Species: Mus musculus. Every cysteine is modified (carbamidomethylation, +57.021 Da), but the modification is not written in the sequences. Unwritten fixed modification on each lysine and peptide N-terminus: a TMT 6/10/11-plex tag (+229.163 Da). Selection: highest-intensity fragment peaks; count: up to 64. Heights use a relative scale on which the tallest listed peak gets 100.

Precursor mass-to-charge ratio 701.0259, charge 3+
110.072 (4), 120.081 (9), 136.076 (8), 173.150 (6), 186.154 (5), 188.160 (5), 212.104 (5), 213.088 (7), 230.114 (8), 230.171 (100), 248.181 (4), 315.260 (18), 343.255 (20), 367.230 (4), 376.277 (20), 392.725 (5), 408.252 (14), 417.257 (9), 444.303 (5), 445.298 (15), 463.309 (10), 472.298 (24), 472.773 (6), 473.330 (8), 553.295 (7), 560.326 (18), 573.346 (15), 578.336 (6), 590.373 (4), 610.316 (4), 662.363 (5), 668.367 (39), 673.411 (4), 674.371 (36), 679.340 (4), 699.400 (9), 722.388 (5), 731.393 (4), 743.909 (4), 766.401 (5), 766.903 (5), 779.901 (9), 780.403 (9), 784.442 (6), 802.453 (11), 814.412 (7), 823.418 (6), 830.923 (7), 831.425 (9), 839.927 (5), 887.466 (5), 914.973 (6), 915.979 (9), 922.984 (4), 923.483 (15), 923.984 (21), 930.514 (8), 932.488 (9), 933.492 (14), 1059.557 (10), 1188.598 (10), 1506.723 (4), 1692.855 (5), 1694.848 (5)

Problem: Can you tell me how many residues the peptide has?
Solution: 13 residues long.

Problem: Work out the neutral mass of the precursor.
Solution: 2100.056 Da [(m/z − 1.00728) × 3].

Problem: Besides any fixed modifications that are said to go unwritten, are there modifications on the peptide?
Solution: Yes - phosphorylation on S12.

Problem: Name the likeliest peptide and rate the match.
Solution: IETQTQEEVRDS[Phospho]K (99%)

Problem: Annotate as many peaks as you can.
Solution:
376.277	y1
814.412	y4
343.255	b1
472.298	b2
573.346	b3
802.453	b5
930.514	b6
1059.557	b7
1188.598	b8
722.388	b10^2+
779.901	b11^2+
445.298	y2-H3PO4
560.326	y3-H3PO4
408.252	y5-H3PO4^2+
472.773	y6-H3PO4^2+
766.401	y11-H3PO4^2+
830.923	y12-H3PO4^2+
784.442	b5-H2O
315.260	a1
444.303	a2
668.367	prec-H3PO4^3+
230.171	intact tag
766.903	y11-H3PO4^2+ 13C
780.403	b11^2+ 13C
831.425	y12-H3PO4^2+ 13C

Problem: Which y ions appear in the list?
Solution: y1 and y4.

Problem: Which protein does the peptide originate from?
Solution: Secretogranin-2 (Scg2, Q03517), residues 259 to 271.

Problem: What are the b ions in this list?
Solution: b1, b2, b3, b5, b6, b7, b8, b10 and b11.